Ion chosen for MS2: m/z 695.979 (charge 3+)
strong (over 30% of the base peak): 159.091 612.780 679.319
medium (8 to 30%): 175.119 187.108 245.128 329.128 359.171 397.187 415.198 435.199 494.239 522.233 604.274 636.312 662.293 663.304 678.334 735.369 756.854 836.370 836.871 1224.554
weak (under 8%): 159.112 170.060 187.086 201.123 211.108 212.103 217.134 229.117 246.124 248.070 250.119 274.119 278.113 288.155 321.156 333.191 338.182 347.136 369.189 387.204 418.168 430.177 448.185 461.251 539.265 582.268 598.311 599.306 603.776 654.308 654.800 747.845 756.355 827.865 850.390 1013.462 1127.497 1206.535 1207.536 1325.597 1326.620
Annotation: 159.091 is immonium W, 159.112 is internal-SV-CO, 187.108 is internal-SV, 201.123 is a2, 211.108 is b2-H2O, 212.103 is internal-PN, 229.117 is b2, 246.124 is internal-SW-CO, 248.070 is internal-C[+57.0215]S, 250.119 is internal-NY-CO, 274.119 is internal-SW, 278.113 is internal-NY, 288.155 is internal-SVT, 329.128 is internal-C[+57.0215]SV-H2O, 333.191 is y2, 347.136 is internal-C[+57.0215]SV, 387.204 is a3, 397.187 is b3-H2O, 415.198 is b3, 448.185 is internal-C[+57.0215]SVT, 461.251 is y4, 598.311 is y5, 603.776 is y10-H2O^2, 604.274 is y10-NH3^2, 612.780 is y10^2, 654.308 is y11-H2O^2, 663.304 is y11^2, 735.369 is y6, 747.845 is y13-NH3^2, 756.355 is y13^2, 827.865 is y14-NH3^2, 836.370 is y14^2, 836.871 is y14^2 iso1, 850.390 is y7, 1013.462 is y8, 1127.497 is y9, 1206.535 is y10-H2O, 1207.536 is y10-NH3, 1224.554 is y10, 1325.597 is y11
Interpretation: [+27.9949]-ISWC[+57.0215]SVTPNYDHHGAWK (75%); or IS[+27.9949]WC[+57.0215]SVTPNYDHHGAWK (10%)
Too few site-determining ions to place the modification firmly.

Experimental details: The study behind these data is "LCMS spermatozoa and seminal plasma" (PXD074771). The sample analysed here came from Equus caballus. Experimental condition: material: spermatozoa (semen pellet). The peptides come from proteins digested with trypsin. Acquired on Q Exactive HF with HCD.